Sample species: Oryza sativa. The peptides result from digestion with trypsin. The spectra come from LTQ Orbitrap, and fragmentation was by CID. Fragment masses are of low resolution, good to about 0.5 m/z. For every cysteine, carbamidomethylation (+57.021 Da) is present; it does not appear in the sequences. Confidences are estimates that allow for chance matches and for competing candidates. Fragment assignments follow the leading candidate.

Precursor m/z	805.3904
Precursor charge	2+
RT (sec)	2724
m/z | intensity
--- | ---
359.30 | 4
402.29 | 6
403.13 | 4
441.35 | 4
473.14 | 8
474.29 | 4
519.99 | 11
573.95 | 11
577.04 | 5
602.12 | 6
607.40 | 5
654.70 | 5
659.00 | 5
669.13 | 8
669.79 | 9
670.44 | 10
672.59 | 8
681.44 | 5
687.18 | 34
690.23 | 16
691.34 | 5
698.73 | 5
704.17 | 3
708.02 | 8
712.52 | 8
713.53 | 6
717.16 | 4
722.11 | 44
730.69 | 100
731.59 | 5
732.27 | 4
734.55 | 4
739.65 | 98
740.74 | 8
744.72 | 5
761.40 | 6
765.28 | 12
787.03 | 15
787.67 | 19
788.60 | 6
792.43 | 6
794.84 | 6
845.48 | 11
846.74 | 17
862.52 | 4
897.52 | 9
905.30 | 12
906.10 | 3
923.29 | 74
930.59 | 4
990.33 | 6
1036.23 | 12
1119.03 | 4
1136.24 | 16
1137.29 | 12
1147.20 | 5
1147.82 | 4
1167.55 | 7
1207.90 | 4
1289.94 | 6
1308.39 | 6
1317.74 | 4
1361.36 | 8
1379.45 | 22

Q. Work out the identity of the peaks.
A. b5 473.14 | b6 573.95 | y6 602.12 | b7-H2O 669.13 | b7 687.18 | y7 765.28 | b9 845.48 | y9-H2O 905.30 | y9-H2O M+1 906.10 | y9 923.29 | b10-H2O 990.33 | y10 1036.23 | b11 1136.24 | b13 1308.39 | b14-H2O 1361.36 | b14 1379.45

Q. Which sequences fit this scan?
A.
- ANSEATLGTYQGDAVL | 99%

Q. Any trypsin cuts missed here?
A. Count: 0.